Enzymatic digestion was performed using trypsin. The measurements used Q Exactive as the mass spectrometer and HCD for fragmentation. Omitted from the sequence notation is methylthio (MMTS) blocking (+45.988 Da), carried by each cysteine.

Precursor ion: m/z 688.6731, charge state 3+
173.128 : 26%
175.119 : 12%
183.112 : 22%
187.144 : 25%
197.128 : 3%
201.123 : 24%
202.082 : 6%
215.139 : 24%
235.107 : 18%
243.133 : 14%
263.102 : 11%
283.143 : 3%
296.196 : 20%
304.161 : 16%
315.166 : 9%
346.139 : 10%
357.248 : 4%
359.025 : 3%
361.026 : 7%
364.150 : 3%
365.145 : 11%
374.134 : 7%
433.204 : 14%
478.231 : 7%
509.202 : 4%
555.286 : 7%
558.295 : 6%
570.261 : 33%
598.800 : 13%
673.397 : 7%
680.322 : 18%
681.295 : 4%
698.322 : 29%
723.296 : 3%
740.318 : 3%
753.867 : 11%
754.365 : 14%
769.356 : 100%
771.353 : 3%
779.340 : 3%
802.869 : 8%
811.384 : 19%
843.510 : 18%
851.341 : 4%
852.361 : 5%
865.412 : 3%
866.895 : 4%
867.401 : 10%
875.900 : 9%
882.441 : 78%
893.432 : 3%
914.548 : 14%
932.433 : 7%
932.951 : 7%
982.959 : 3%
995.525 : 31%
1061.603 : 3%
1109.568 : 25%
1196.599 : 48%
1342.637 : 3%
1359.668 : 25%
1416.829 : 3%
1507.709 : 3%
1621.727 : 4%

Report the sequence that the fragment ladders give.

Precursor (3+) at m/z 688.6731: neutral mass 2062.997 Da.

y series, reading in from the C-terminus, initial value water plus a proton (19.018):
y1 175.119: +156.101 = R
y2 304.161: +129.042 = E
y3 433.204: +129.043 = E
y4 570.261: +137.057 = H
y5 698.322: +128.061 = Q
y6 769.356: +71.034 = A
y7 882.441: +113.085 = L/I
y8 995.525: +113.084 = L/I
y9 1109.568: +114.043 = N
y10 1196.599: +87.031 = S
y11 1359.668: +163.069 = Y
MH+ exceeds the last y ion by 704.34, corresponding to a gap, not read here

Partial sequence: [gap 704.34]YSNLLAQHEER. L stands for leucine or isoleucine, which have the same mass.

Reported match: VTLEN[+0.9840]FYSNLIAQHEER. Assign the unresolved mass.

Gap 704.34 -> VTLEN[+0.9840]F (704.338)
Whole peptide: calculated 2062.996 Da, measured 2062.997.

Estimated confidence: 95%
Fragment assignments:
173.128 → a(2)
175.119 → y(1)
183.112 → b(2)-H2O
187.144 → int(TL-CO)
197.128 → int(TL-H2O)
201.123 → b(2)
202.082 → int(SN)
215.139 → int(TL)
235.107 → int(N[+0.9840]F-CO)
243.133 → int(LE)
263.102 → int(N[+0.9840]F)
296.196 → b(3)-H2O
304.161 → y(2)
315.166 → int(SNL)
365.145 → int(YSN)
433.204 → y(3)
478.231 → int(YSNL)
555.286 → y(9)^2
570.261 → y(4)
598.800 → y(10)^2
681.295 → y(5)-NH3
698.322 → y(5)
753.867 → y(12)^2
754.365 → y(12)^2 M+1
769.356 → y(6)
802.869 → y(13)-NH3^2
811.384 → y(13)^2
865.412 → y(7)-NH3
866.895 → y(14)-H2O^2
875.900 → y(14)^2
882.441 → y(7)
982.959 → y(16)^2
995.525 → y(8)
1109.568 → y(9)
1196.599 → y(10)
1342.637 → y(11)-NH3
1359.668 → y(11)